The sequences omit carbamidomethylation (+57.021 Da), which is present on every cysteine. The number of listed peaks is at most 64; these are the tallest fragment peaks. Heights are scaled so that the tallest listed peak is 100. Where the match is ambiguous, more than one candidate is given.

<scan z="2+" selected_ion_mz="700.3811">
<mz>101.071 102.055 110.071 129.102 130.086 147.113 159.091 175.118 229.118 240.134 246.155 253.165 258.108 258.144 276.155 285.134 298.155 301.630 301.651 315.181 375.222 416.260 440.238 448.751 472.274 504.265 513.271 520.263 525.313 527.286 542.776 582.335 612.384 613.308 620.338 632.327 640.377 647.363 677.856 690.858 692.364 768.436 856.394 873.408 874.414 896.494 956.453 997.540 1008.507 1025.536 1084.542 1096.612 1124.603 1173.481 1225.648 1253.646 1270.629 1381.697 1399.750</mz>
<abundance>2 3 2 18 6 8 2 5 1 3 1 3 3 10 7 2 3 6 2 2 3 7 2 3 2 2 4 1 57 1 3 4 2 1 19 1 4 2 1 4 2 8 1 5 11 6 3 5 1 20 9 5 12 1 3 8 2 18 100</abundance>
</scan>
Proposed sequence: LREQIQQEVEK (near certain, 99%)
Modified residues: none | Bonds covered: 6 of 10 | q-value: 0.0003 | Organism: Xenopus laevis
Assignments:
- immonium Q, 101.07
- immonium E, 102.06
- y1-H2O, 129.10
- y1-NH3, 130.09
- y1, 147.11
- b2-NH3, 253.17
- y2-H2O, 258.14
- y2, 276.16
- y3, 375.22
- b7-NH3²⁺, 440.24
- b7²⁺, 448.75
- y4, 504.27
- b8²⁺, 513.27
- a5, 612.38
- y5, 632.33
- b5, 640.38
- b6, 768.44
- b7, 896.49
- a8, 997.54
- b8-NH3, 1008.51
- b8, 1025.54
- a9, 1096.61
- b9, 1124.60
- a10, 1225.65
- b10, 1253.65
- precursor, 1399.75

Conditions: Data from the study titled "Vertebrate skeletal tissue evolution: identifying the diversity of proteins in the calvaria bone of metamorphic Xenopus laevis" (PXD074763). Species of origin: Xenopus laevis. Sample details: material: calvaria bone (frontoparietal); time: stage NF60 (metamorphic tadpole). The proteins underwent trypsin digestion. The mass spectrometer used for acquisition was Q Exactive HF-X. Note that fragments of known charge are reported as if singly charged.